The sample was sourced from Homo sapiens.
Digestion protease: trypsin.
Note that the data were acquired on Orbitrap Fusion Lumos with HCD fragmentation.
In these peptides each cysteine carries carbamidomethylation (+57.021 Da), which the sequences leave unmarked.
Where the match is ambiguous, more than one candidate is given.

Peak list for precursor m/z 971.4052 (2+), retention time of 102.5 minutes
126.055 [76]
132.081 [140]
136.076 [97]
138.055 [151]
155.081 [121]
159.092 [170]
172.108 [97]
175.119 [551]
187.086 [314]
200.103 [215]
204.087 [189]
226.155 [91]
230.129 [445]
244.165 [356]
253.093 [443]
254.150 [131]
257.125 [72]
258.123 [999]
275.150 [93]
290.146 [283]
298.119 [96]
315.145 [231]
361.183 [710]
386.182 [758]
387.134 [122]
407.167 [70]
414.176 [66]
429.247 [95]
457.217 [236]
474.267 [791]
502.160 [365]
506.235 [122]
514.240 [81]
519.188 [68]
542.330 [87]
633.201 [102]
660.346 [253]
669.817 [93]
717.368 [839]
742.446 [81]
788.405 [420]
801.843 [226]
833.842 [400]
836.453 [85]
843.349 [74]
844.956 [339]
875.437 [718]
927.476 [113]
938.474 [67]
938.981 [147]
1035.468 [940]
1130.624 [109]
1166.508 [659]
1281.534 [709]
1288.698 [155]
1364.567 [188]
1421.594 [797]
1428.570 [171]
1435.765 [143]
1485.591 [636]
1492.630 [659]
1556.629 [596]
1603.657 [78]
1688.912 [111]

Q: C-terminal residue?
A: That is arginine (R).

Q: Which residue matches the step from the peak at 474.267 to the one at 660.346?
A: For a gap of 186.079, the match is tryptophan (W), with residue mass 186.079.

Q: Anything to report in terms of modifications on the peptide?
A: Yes. Reportable: oxidation on M6.

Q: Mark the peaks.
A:
175.119 y1
290.146 y2
361.183 y3
474.267 y4
660.346 y5
717.368 y6
788.405 y7
875.437 y8
1035.468 y9
1166.508 y10
1281.534 y11
1428.570 y12
1485.591 y13
1556.629 y14
258.123 b2
386.182 b3
457.217 b4
514.240 b5
1364.567 y12-CH4SO
1421.594 y13-CH4SO
1492.630 y14-CH4SO
833.842 y15-H2O 2+
843.349 b8-CH4SO
230.129 a2
172.108 internal-QA-CO
200.103 internal-QA
257.125 internal-QAG
315.145 internal-WQ
159.092 immonium W

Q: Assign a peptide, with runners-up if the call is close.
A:
1. AWQAGM[Oxidation]DMCSAGWLADR [near certain, 99%]